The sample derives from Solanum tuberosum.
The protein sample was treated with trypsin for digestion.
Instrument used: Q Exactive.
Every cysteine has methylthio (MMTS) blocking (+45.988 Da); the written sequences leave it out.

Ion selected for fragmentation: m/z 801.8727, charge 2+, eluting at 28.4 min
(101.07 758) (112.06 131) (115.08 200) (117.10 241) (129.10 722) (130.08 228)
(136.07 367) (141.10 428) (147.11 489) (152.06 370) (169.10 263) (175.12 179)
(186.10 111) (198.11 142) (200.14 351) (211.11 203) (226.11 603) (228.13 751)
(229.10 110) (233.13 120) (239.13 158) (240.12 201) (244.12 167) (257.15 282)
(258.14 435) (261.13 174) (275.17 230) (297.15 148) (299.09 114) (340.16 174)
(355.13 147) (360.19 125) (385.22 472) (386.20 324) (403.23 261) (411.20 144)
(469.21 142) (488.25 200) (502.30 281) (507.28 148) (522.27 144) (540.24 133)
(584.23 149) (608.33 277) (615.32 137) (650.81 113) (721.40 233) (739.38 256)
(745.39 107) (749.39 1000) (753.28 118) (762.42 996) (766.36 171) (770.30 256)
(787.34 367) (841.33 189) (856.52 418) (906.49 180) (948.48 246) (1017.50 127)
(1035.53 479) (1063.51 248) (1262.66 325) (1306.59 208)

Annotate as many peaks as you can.
141.10 -> a(2) | 147.11 -> y(1) | 169.10 -> b(2) | 275.17 -> y(2) | 340.16 -> int PQN | 360.19 -> int PYV | 403.23 -> y(3) | 411.20 -> b(4) | 469.21 -> int PQNE | 488.25 -> int PYVQ | 502.30 -> y(4) | 540.24 -> b(5) | 584.23 -> int PQNED | 745.39 -> y(6)-NH3 | 762.42 -> y(6) | 766.36 -> y(13)++ | 841.33 -> b(8) | 948.48 -> y(8) | 1063.51 -> y(9) | 1306.59 -> y(11)

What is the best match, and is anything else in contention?
APQNEDGEPYVQQK (0.99)

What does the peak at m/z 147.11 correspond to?
The ion observed at m/z 147.11 is y(1). It represents the last residue (K), charge 1+.

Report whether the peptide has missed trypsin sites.
Missed cleavages: none.

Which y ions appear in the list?
y1, y2, y3, y4, y6, y8, y9, y11 and y13.

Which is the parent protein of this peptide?
Apyrase (RROP1, P80595), residues 217 to 230.